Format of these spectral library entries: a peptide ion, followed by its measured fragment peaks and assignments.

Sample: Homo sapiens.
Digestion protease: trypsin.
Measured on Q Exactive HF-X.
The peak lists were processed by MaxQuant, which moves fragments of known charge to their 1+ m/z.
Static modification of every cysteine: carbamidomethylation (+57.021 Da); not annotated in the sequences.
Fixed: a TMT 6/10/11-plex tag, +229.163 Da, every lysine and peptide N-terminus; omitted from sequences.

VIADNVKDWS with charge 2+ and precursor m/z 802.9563
101.071,4
110.071,27
120.081,9
136.076,5
138.055,8
145.049,3
159.092,8 imm(W)
175.119,8
175.156,4
176.160,9
188.160,9
230.170,100 whole tag
248.181,43
301.244,18 a(1)
315.259,4
329.239,31 b(1)
343.254,5
359.213,4
376.276,18
433.297,7
442.323,11 b(2)
465.804,4
472.294,6
487.305,5
513.360,5 b(3)
529.318,15
561.356,4
571.365,6
587.428,4
628.387,15 b(4)
702.406,4
719.343,4
742.430,7 b(5)
764.415,8 y(4)
820.389,9
829.554,5
841.500,4 b(6)
872.469,3
902.607,3
931.606,7
974.648,5
977.527,6 y(6)
985.555,4
1001.640,22
1006.471,8
1040.636,3
1072.713,4
1075.604,6
1077.507,6
1100.709,13
1155.657,9
1163.590,6 y(8)
1198.756,4 b(7)
1214.751,34
1276.675,7 y(9)
1313.783,29 b(8)
1326.745,6
1327.837,3
1375.741,3
1446.779,21
1471.876,3
1517.870,3
1586.891,6
2249.164,6
Posterior probability: 0.99

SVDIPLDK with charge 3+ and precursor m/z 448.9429
101.071,1
102.055,2
110.071,6
120.081,9
136.076,4
159.092,3
171.113,2
175.119,3
175.156,1
176.160,2
183.149,10 int. IP-CO
187.107,3
211.144,1 int. IP
214.090,8
215.139,3
230.170,25 whole tag
243.134,2
243.666,2
244.157,2
248.181,7
289.207,1 a(1)
300.155,4
301.207,2
317.202,5 b(1)
326.171,2 int. DIP
343.254,2
351.223,3 y(4)++
363.023,1
367.229,1
376.276,47 y(1)
384.760,1
386.260,2
388.275,2 a(2)
398.759,1 y(5)-H2O++
400.275,2
416.270,5 b(2)
433.297,2
459.314,3
473.328,2
486.325,1
487.307,8
491.303,37 y(2)
504.334,14
530.294,2
531.297,100 b(3)
590.354,1
604.386,22 y(3)
616.386,3 a(4)
617.420,1
644.382,19 b(4)
683.429,1 y(4)-H2O
701.440,7 y(4)
Posterior probability: 0.99